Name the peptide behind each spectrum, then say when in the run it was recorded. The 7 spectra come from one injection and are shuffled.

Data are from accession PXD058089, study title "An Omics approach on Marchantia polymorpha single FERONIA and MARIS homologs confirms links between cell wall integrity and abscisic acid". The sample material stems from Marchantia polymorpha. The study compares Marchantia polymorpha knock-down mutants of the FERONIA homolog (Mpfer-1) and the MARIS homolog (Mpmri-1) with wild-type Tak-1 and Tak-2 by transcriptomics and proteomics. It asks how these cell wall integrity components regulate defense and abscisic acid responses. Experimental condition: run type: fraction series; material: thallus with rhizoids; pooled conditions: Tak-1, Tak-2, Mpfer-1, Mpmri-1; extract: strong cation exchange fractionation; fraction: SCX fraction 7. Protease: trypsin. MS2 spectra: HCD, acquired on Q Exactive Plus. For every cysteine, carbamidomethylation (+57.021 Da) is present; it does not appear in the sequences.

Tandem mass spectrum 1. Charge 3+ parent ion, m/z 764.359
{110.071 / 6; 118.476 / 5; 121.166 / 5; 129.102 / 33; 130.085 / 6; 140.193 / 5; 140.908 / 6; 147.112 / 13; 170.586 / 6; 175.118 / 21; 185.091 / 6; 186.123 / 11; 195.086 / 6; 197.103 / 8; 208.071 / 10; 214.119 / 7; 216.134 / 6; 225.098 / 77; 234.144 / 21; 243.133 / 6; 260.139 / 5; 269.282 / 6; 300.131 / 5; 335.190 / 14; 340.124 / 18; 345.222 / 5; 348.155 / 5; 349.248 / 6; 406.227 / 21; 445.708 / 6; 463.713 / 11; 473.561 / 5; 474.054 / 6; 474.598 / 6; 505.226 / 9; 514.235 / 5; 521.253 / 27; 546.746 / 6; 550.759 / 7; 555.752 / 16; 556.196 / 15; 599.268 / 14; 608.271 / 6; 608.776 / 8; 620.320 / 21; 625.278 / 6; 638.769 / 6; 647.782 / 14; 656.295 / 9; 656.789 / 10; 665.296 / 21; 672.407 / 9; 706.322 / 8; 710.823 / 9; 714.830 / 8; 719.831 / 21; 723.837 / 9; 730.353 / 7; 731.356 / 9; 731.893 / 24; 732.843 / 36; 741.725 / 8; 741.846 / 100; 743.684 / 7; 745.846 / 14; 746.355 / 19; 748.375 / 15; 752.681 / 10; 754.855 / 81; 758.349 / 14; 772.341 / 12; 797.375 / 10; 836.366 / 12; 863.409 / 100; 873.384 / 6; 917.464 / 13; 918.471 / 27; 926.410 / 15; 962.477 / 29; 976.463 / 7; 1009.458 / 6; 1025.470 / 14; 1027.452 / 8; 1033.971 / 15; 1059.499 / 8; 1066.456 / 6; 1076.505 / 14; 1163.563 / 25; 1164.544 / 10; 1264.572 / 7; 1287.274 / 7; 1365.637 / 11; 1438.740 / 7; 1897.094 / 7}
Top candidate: SHDSEKLETTSNVDQVDATSK [99%]
Peak labels: 863.409: y8; 225.098: b2; 129.102: y1-H2O; 962.477: y9; 521.253: y5; 1163.563: y11; 234.144: y2; 665.296: b12++; 620.320: y6; 406.227: y4; 340.124: b3; 555.752: b10-H2O++; 556.196: b5; 1033.971: y19++; 926.410: b8; 748.375: y7; 1025.470: y19-NH3++; 1076.505: y10; 335.190: y3; 758.349: prec-H2O+++; 599.268: b11-H2O++; 147.112: y1; 836.366: b15++; 772.341: b14++; 1365.637: y13; 463.713: b8++; 186.123: internal NV-CO; 797.375: b7; 656.789: b12-NH3++; 731.356: y7-NH3; 656.295: b12-H2O++; 505.226: b9-H2O++; 608.776: b11++ isotope; 714.830: b13++; 197.103: a2; 706.322: b13-NH3++; 1059.499: y10-NH3; 1027.452: b9; 1264.572: y12; 976.463: y18++; 214.119: internal NV; 216.134: y2-H2O; 608.271: b11++; 110.071: H immonium; 1009.458: b9-H2O; 130.085: y1-NH3; 243.133: internal LE; 514.235: b9++
Recorded at 35.1 min

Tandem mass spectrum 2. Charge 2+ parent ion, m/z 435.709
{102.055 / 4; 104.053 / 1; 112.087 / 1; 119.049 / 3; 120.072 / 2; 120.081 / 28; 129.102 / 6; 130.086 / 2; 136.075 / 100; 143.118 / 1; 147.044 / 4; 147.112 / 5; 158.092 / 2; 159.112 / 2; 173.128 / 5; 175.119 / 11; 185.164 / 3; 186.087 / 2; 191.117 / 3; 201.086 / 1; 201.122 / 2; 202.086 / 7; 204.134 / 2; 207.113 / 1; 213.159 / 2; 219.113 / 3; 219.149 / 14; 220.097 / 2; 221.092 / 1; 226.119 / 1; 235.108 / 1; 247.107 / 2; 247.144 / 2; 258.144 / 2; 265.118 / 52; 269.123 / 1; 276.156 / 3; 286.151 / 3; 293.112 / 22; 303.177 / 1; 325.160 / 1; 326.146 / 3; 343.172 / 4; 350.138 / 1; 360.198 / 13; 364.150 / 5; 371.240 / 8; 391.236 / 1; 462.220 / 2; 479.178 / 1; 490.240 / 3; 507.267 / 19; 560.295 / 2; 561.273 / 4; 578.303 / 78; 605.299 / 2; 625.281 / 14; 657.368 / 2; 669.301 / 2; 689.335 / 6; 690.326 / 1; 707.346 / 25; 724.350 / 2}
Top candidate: YEAFGQR [99%]
Peak labels: 136.075: Y immonium; 578.303: y5; 265.118: a2; 120.081: F immonium; 707.346: y6; 293.112: b2; 507.267: y4; 360.198: y3; 175.119: y1; 689.335: y6-H2O; 364.150: b3; 343.172: y3-NH3; 102.055: E immonium; 561.273: y5-NH3; 490.240: y4-NH3; 286.151: y2-NH3; 219.113: internal AF; 191.117: internal AF-CO; 186.087: internal GQ; 158.092: y1-NH3; 201.086: internal EA; 690.326: y6-NH3; 112.087: R-NH3 immonium; 303.177: y2
Recorded at 29.4 min

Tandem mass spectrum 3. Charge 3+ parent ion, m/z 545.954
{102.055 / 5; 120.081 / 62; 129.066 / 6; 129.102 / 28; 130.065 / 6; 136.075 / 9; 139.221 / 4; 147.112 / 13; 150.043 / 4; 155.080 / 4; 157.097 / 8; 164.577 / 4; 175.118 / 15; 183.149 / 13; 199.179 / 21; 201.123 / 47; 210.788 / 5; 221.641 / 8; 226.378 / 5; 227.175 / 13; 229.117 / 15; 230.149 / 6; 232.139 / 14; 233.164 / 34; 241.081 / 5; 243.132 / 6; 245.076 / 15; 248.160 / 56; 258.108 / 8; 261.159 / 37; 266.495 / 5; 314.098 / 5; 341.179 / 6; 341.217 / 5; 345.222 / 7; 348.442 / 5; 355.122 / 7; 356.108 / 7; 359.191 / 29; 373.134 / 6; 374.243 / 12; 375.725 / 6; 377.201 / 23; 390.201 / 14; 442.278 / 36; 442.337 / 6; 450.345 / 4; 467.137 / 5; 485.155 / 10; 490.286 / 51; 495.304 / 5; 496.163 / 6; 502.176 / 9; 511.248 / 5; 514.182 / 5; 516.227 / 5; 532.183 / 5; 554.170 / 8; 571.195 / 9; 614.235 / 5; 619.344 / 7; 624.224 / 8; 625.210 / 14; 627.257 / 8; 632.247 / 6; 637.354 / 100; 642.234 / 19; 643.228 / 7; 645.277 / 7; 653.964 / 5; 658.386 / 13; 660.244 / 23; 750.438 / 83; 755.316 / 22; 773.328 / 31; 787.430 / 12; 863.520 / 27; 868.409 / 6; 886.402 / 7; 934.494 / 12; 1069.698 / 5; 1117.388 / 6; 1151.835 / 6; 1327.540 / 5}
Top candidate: QEDESALLLFLETK [99%]
Peak labels: 637.354: y5; 750.438: y6; 120.081: F immonium; 248.160: y2; 490.286: y4; 261.159: internal LF; 233.164: internal LF-CO; 773.328: b7; 359.191: y3-H2O; 129.102: y1-H2O; 863.520: y7; 377.201: y3; 660.244: b6; 755.316: b7-H2O; 199.179: internal LL-CO; 642.234: b6-H2O; 245.076: internal ED; 390.201: internal FLE; 147.112: y1; 227.175: internal LL; 374.243: internal LLF; 485.155: b4-NH3; 571.195: b5-H2O; 502.176: b4; 258.108: b2; 356.108: b3-NH3; 886.402: b8; 355.122: b3-H2O; 619.344: y5-H2O; 373.134: b3; 243.132: internal LE; 868.409: b8-H2O; 375.725: y6++; 632.247: a6; 230.149: y2-H2O; 241.081: b2-NH3; 102.055: E immonium
Recorded at 93.7 min

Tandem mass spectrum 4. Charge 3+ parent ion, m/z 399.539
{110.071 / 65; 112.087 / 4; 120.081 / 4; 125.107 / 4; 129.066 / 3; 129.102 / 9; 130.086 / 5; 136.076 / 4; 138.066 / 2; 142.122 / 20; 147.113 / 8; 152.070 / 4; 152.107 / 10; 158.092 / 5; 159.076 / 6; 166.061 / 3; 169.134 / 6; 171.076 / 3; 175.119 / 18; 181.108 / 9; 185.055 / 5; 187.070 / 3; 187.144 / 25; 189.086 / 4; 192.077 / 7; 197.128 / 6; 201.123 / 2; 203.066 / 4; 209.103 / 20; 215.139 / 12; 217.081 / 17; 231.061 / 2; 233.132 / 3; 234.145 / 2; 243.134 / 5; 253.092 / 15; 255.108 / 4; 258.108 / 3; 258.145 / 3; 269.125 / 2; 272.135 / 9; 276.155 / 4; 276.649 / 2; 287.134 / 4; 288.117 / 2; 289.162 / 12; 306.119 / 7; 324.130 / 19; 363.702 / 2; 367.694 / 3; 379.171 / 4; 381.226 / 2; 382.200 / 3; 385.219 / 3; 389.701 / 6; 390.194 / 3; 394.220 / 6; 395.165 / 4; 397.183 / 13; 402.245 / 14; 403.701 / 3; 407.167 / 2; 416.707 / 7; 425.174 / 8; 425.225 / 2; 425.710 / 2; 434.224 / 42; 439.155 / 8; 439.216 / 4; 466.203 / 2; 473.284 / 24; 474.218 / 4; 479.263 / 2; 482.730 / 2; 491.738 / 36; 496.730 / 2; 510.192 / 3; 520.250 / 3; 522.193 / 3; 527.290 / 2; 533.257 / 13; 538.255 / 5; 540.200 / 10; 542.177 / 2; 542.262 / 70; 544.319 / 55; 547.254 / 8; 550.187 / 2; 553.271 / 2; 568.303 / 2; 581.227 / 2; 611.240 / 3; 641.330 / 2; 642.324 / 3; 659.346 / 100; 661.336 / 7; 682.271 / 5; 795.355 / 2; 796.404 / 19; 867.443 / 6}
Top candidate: LTDAHDAAINR [99%]
Peak labels: 659.346: y6; 542.262: y10++; 110.071: H immonium; 544.319: y5; 434.224: y8++; 491.738: y9++; 187.144: a2; 473.284: y4; 209.103: internal AH; 324.130: internal DAH; 796.404: y7; 175.119: y1; 217.081: internal TD; 253.092: internal HD; 402.245: y3; 533.257: y10-H2O++; 289.162: y2; 215.139: b2; 272.135: y2-NH3; 181.108: internal AH-CO; 439.155: internal DAHD; 425.174: internal TDAH; 867.443: y8; 159.076: internal DA-CO; 389.701: y7-H2O++; 197.128: b2-H2O; 158.092: y1-NH3; 112.087: R-NH3 immonium; 189.086: internal TD-CO; 395.165: internal AHDA; 520.250: b5-H2O; 642.324: y6-NH3; 385.219: y3-NH3; 390.194: y7-NH3++; 187.070: internal DA; 258.108: internal DAA; 288.117: internal TDA; 482.730: y9-H2O++; 795.355: b8; 641.330: y6-H2O; 425.710: y8-NH3++; 527.290: y5-NH3
Recorded at 22.3 min

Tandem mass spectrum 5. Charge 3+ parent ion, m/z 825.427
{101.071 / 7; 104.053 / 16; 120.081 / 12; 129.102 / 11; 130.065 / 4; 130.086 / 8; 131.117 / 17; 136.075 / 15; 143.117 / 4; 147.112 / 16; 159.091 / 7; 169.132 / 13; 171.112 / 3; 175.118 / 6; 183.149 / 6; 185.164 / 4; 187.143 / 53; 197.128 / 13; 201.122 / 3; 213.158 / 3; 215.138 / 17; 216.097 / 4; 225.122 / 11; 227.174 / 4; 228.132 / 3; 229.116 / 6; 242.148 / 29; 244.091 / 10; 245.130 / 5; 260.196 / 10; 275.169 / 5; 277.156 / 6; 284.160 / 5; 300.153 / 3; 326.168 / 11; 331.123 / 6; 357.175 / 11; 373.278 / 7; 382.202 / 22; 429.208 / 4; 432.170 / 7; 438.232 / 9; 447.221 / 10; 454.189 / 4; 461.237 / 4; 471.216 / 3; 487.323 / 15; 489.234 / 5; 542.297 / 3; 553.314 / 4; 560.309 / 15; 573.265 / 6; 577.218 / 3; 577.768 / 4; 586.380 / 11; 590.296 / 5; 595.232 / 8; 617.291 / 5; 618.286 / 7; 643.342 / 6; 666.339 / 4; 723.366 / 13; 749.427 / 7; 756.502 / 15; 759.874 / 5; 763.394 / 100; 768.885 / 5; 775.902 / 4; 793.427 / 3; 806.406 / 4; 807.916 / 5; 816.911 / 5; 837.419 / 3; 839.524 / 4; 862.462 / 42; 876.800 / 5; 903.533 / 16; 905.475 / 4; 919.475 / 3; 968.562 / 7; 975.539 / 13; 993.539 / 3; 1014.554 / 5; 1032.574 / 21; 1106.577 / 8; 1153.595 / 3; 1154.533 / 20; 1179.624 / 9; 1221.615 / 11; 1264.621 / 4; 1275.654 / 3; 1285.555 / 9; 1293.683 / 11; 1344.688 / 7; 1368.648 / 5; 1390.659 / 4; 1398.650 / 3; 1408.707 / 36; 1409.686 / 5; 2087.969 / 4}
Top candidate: TIPVSYIYTSQDMIVPLDYQK [90%]
Peak labels: 763.394: y6; 187.143: a2; 862.462: y7; 382.202: y6++; 215.138: b2; 147.112: y1; 104.053: M immonium; 136.075: Y immonium; 197.128: b2-H2O; 975.539: y8; 723.366: internal PVSYIY; 326.168: internal PLD; 129.102: y1-H2O; 1221.615: y10; 447.221: internal PVSY; 438.232: y3; 130.086: y1-NH3; 1106.577: y9; 101.071: Q immonium; 432.170: internal TSQD; 331.123: internal SQD; 643.342: b6-H2O; 617.291: internal PLDYQ; 275.169: y2; 489.234: internal PLDY; 284.160: internal PVS; 1368.648: b12; 666.339: y5; 919.475: b8-H2O
Probably mixed in: LQDNFEM[+15.9949]GLVNLLK (2+, m/z 825.43): 242.148: b2; 260.196: y2; 357.175: b3; 373.278: y3; 471.216: b4; 487.323: y4; 618.286: b5; 903.533: y8; 1032.574: y9; 1293.683: y11; 1390.659: b12; 1408.707: y12
Recorded at 91.7 min

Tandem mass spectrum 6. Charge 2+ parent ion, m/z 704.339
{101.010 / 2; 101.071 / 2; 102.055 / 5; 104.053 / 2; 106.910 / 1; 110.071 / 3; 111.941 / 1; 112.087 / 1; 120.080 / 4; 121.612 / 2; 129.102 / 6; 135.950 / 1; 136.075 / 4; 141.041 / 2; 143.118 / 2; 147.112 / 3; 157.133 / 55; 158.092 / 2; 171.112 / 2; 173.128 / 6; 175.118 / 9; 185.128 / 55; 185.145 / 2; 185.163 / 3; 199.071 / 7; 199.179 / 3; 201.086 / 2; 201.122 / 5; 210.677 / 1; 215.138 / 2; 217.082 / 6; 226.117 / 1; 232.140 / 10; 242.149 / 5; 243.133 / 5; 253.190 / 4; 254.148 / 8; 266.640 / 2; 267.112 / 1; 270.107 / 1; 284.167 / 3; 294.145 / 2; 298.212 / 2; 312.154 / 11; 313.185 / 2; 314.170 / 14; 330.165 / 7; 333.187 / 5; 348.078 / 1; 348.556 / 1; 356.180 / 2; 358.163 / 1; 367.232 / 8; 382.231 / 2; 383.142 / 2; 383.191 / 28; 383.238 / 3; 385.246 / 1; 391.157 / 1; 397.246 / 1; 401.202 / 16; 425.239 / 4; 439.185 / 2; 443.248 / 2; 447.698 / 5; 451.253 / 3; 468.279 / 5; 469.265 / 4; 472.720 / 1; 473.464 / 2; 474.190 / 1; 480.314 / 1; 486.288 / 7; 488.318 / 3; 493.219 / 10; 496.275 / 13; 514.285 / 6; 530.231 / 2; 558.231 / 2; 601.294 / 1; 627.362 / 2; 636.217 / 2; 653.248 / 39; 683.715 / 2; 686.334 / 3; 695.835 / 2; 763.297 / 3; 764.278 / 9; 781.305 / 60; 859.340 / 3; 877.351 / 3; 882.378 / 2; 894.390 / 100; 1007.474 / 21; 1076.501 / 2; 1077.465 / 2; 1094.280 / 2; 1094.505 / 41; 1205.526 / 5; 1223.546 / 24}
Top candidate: ALESILQCCTGR [99%]
Peak labels: 894.390: y7; 781.305: y6; 185.128: b2; 157.133: a2; 1094.505: y9; 653.248: y5; 383.191: b4-H2O; 1223.546: y10; 1007.474: y8; 401.202: b4; 314.170: b3; 496.275: b5-H2O; 312.154: internal LES-H2O; 232.140: y2; 493.219: y4; 764.278: y6-NH3; 175.118: y1; 330.165: internal LES; 199.071: internal ES-H2O; 486.288: a5; 514.285: b5; 173.128: internal SI-CO; 217.082: internal ES; 102.055: E immonium; 333.187: y3; 201.122: internal SI; 447.698: y7++; 242.149: internal LQ; 1205.526: y10-H2O; 243.133: internal LE; 763.297: y6-H2O; 439.185: y7-NH3++; 215.138: internal LE-CO; 101.071: Q immonium; 1076.501: y9-H2O; 443.248: internal LESI; 636.217: y5-NH3; 158.092: y1-NH3; 112.087: R-NH3 immonium; 391.157: y6++
Recorded at 67.9 min

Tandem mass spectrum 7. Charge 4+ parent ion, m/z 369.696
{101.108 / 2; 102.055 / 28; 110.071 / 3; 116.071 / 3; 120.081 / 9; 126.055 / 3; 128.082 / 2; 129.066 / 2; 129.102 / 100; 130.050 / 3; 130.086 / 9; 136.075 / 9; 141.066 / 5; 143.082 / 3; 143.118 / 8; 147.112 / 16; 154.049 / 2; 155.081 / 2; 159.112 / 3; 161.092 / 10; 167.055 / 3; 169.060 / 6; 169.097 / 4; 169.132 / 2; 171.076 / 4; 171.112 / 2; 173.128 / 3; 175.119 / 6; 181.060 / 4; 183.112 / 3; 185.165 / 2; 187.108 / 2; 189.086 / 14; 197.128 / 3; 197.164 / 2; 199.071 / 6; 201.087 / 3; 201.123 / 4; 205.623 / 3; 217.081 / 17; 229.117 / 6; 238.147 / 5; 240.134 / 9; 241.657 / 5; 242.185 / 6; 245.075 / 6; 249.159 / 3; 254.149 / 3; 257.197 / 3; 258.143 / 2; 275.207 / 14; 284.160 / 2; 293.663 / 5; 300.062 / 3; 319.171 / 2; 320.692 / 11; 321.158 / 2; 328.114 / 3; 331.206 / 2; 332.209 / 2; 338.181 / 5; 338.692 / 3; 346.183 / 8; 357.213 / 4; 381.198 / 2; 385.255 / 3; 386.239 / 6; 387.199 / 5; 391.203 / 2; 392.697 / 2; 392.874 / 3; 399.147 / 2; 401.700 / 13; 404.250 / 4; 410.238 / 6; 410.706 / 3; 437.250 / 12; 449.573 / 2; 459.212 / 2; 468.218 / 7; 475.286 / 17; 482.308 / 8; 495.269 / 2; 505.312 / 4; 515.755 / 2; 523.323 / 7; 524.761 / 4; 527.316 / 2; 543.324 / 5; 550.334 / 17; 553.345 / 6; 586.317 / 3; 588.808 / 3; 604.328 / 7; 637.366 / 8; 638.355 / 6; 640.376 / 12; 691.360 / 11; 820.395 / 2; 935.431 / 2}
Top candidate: EGLKLDESEAEKK [99%]
Peak labels: 129.102: y1-H2O; 102.055: a1; 475.286: y4; 147.112: y1; 275.207: y2; 401.700: y7-H2O++; 691.360: y6; 130.086: y1-NH3; 346.183: y6++; 523.323: b5-H2O; 604.328: y5; 468.218: y8++; 386.239: y3-H2O; 638.355: b6-H2O; 169.060: b2-H2O; 410.238: b4-H2O; 238.147: y4++; 293.663: y5-H2O++; 404.250: y3; 357.213: internal KLD; 524.761: y9++; 205.623: b4-H2O++; 586.317: y5-H2O; 410.706: y7++; 392.874: y10+++; 257.197: y2-H2O; 588.808: y10++; 101.108: K immonium; 459.212: y8-H2O++; 935.431: y8; 515.755: y9-H2O++; 449.573: y12+++; 820.395: y7
Recorded at 30.6 min